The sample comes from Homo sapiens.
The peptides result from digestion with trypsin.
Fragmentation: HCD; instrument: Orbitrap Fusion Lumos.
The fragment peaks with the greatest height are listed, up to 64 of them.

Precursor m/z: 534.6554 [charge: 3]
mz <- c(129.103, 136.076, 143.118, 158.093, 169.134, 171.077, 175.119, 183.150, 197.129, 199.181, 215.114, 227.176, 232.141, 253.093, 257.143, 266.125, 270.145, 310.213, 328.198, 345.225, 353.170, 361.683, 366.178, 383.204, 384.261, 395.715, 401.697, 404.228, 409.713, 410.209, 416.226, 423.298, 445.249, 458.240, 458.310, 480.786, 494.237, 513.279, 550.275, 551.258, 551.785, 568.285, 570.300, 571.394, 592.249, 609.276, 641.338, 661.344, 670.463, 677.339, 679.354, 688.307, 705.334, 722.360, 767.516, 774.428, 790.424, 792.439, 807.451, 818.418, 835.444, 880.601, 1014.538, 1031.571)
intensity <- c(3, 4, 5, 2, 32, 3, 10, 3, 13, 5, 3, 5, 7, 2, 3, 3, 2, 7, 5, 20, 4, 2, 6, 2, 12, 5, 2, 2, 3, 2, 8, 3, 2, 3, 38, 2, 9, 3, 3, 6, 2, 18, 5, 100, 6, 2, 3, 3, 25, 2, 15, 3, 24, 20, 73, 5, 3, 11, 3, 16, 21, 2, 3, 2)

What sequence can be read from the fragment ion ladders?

In neutral form, the 3+ precursor at m/z 534.6554 has a mass of 1600.944 Da.

The y-ion series, read from the C-terminus, with a start of 19.018 (water plus a proton):
y1 175.119: +156.101 = R
y2 232.141: +57.022 = G
y3 345.225: +113.084 = L/I
y4 458.310: +113.085 = L/I
y5 571.394: +113.084 = L/I
y6 670.463: +99.069 = V
y7 767.516: +97.053 = P
y8 880.601: +113.085 = L/I
Gap between the last y ion and the whole peptide (MH+): 721.35 = a gap that this step does not resolve

Series: b; read from: N-terminus; start: a proton (1.007):
b ion 366.178: +365.171 = a gap that this step does not resolve
b ion 494.237: +128.059 = Q
b ion 551.258: +57.021 = G
b ion 722.360: +171.102 = K(+43.01)
b ion 835.444: +113.084 = L/I
b ion 1031.571: +196.127 = a gap that fits P + V (order open)

Result: {365.171}QGK[+43.0058]LPVLLLGR, incomplete where a mass is shown. Mass does not tell L from I, so L stands for either.

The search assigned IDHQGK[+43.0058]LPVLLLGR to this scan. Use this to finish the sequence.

Gap 365.171 -> IDH (365.170)
Whole peptide: calculated 1600.941 Da, measured 1600.944.

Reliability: high
Fragment ions:
y1-NH3: 158.093
int(PV-CO): 169.134
y1: 175.119
int(PV): 197.129
int(LL-CO): 199.181
y2-NH3: 215.114
int(LL): 227.176
y2: 232.141
int(DH): 253.093
int(HQ): 266.125
int(LPV): 310.213
y3-NH3: 328.198
y3: 345.225
b6-NH3^2: 353.170
b6^2: 361.683
b3: 366.178
y7^2: 384.261
b7-NH3^2: 409.713
int(LPVL): 423.298
b8-NH3^2: 458.240
y4: 458.310
b4: 494.237
b5: 551.258
y5: 571.394
y6: 670.463
b6-NH3: 705.334
b6: 722.360
y7: 767.516
a7: 807.451
b7-NH3: 818.418
b7: 835.444
y8: 880.601
b9-NH3: 1014.538
b9: 1031.571